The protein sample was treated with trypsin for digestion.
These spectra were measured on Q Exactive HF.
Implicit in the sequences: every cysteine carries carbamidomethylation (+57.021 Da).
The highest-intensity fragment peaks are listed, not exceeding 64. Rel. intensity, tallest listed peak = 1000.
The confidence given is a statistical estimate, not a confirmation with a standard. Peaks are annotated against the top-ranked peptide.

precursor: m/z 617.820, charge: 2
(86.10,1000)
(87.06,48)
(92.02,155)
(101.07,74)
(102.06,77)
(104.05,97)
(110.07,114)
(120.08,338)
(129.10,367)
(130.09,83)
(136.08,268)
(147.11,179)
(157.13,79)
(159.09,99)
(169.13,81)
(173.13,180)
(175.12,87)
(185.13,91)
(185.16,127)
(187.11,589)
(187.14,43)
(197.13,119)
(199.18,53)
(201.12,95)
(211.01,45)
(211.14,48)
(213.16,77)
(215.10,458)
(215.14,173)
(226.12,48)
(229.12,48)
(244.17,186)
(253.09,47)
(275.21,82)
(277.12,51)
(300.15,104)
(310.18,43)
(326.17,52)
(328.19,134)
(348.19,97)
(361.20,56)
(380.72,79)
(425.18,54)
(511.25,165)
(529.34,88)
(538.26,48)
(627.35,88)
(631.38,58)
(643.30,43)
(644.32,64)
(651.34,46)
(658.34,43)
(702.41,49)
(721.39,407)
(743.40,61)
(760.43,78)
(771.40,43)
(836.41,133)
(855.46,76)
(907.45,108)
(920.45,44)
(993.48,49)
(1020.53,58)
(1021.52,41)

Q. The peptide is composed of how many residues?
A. 11 residues long.

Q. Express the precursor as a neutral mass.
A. A neutral mass of 1233.625 Da follows from (m/z − 1.00728) × 2.

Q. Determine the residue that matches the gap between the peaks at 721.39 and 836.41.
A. The spacing of 115.02 matches aspartate (D), whose residue mass is 115.03.

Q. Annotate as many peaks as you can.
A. 147.11 y1; 348.19 y3; 511.25 y4; 721.39 y6; 361.20 y6++; 836.41 y7; 907.45 y8; 1020.53 y9; 215.10 b2; 328.19 b3; 129.10 y1-H2O; 130.09 y1-NH3; 310.18 b3-H2O; 187.11 a2; 157.13 int LA-CO; 185.13 int LA; 185.16 int VL-CO; 211.14 int PI; 213.16 int VL; 300.15 int LAD; 326.17 int DPI; 86.10 Imm-L/I; 87.06 Imm-N; 136.08 Imm-Y

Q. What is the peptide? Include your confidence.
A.
1. DVLADPIYNSK	0.99

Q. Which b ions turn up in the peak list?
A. b2 and b3.

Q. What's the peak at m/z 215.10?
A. The ion b2 gives the peak at m/z 215.10; it corresponds to the first 2 residues (DV), charge 1+.